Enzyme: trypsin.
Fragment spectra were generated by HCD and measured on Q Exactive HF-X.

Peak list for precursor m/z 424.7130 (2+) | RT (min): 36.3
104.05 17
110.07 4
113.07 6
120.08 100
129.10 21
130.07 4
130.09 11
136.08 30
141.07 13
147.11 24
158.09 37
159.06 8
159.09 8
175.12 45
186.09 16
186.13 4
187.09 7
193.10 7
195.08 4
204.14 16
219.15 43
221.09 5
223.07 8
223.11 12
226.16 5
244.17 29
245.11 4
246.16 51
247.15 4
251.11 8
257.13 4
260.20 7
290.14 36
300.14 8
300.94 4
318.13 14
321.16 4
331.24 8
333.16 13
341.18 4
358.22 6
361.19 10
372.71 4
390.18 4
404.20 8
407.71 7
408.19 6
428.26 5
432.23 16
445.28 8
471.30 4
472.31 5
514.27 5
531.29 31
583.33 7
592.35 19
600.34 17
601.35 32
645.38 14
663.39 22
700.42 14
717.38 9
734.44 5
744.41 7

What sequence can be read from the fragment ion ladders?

Neutral precursor mass: 847.411 Da, from m/z 424.7130 at charge 2+.

y fragments, read from the C-terminus, starting with one water and one proton (19.018):
y1 175.12: +156.10 = R
y2 246.16: +71.04 = A
y3 361.19: +115.03 = maybe D
y4 432.23: +71.04 = A
y5 531.29: +99.06 = V
y6 717.38: +186.09 = W
Whole peptide (MH+) minus the last y ion: 131.04 = M

So far the sequence reads MWVA<115.03>AR, with masses in place of the unread parts.

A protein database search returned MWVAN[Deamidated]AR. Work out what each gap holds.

115.03: N[Deamidated], 115.027 by calculation
The whole peptide comes to 847.401 Da, against 847.411 measured.

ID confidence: 0.99
What each peak is: 175.12 -> y(1), 246.16 -> y(2), 361.19 -> y(3), 432.23 -> y(4), 531.29 -> y(5), 717.38 -> y(6), 318.13 -> b(2), 158.09 -> y(1)-NH3, 514.27 -> y(5)-NH3, 290.14 -> a(2), 104.05 -> Imm-M, 159.09 -> Imm-W